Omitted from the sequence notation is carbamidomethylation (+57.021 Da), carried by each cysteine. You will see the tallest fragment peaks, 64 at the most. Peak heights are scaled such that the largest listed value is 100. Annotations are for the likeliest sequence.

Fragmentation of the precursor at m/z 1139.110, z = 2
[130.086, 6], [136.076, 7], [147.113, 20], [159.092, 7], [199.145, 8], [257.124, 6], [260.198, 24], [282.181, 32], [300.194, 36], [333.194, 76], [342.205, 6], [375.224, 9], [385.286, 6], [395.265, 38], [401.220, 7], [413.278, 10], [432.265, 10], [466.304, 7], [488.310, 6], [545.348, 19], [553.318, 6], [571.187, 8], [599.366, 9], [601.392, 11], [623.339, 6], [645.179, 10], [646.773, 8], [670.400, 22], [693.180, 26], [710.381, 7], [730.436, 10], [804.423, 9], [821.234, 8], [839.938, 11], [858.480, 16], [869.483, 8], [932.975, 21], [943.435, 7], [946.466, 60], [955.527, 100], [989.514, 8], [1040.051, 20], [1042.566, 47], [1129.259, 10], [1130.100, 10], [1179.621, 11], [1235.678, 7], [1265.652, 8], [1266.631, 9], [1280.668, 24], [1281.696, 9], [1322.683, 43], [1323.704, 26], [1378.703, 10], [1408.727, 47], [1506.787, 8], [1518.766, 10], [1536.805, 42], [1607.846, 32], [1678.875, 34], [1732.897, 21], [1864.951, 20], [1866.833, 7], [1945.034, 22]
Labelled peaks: 130.086 is y1-NH3, 147.113 is y1, 159.092 is imm(W), 199.145 is b2, 282.181 is b3-H2O, 300.194 is b3, 333.194 is y2, 385.286 is a4, 395.265 is b4-H2O, 401.220 is internal-TIW, 413.278 is b4, 432.265 is y3, 545.348 is y4, 599.366 is b5, 670.400 is b6, 710.381 is b15(2+), 804.423 is y16(2+), 839.938 is y17(2+), 858.480 is y7, 869.483 is b9, 932.975 is y18(2+), 955.527 is y8, 989.514 is y19(2+), 1040.051 is y20(2+), 1042.566 is y9, 1130.100 is prec-H2O(2+), 1179.621 is y10, 1235.678 is b13, 1280.668 is y11, 1322.683 is b14, 1408.727 is y13, 1518.766 is y15-H2O, 1536.805 is y15, 1607.846 is y16, 1678.875 is y17, 1732.897 is b18, 1864.951 is y18, 1945.034 is b20
Top candidate: VVTIWAAGAGATHSPPTDLVWK
Assignment confidence: very strong, 99%
Modifications: none
Explained intensity: 74%
Protein match: Prelamin-A/C (LMNA, P02545)
Position in protein: 494-515
Protein's organism: Homo sapiens
Precursor neutral mass: 2276.205 Da
Order taken from the database: G8-A9, G10-A11, P16-D18

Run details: Sampled organism(s): Homo sapiens. Which fragmentation method? HCD.